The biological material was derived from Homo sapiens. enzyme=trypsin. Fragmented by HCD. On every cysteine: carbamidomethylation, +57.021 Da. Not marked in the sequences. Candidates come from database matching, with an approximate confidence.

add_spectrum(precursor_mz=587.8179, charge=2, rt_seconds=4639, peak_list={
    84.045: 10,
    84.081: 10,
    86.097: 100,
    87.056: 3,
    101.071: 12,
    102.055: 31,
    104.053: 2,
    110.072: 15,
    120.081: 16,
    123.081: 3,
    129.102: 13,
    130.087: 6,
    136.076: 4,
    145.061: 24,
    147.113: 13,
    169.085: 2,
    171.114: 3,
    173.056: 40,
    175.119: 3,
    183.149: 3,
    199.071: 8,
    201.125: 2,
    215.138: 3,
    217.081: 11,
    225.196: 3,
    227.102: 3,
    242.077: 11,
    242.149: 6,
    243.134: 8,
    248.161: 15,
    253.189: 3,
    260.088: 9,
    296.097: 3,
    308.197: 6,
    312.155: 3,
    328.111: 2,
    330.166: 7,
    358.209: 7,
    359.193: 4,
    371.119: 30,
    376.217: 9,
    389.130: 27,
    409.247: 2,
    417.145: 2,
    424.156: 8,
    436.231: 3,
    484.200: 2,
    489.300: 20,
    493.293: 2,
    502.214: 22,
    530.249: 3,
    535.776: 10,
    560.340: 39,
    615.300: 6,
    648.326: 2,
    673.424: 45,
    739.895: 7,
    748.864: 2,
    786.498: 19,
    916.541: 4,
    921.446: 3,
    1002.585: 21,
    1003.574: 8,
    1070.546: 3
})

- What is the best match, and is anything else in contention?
  (+43.01)-ESELLALQTK (confidence 99%)

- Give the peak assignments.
  - 147.113: y1 +K
- 248.161: y2 +T
- 376.217: y3 +Q
- 489.300: y4 +L
- 560.340: y5 +A
- 673.424: y6 +L
- 1002.585: y9 +SEL
- 173.056: b1 +(+43.01)-E
- 260.088: b2 +S
- 389.130: b3 +E
- 502.214: b4 +L
- 615.300: b5 +L
- 129.102: y1-H2O
- 130.087: y1-NH3
- 358.209: y3-H2O
- 359.193: y3-NH3
- 242.077: b2-H2O
- 371.119: b3-H2O
- 484.200: b4-H2O
- 145.061: a1
- 199.071: int(SE-H2O)
- 215.138: int(EL-CO)
- 217.081: int(SE)
- 242.149: int(LQ)
- 243.134: int(EL)
- 312.155: int(SEL-H2O)
- 330.166: int(SEL)
- 84.045: immonium E-H2O
- 84.081: immonium K-NH3
- 86.097: immonium L/I
- 101.071: immonium Q
- 102.055: immonium E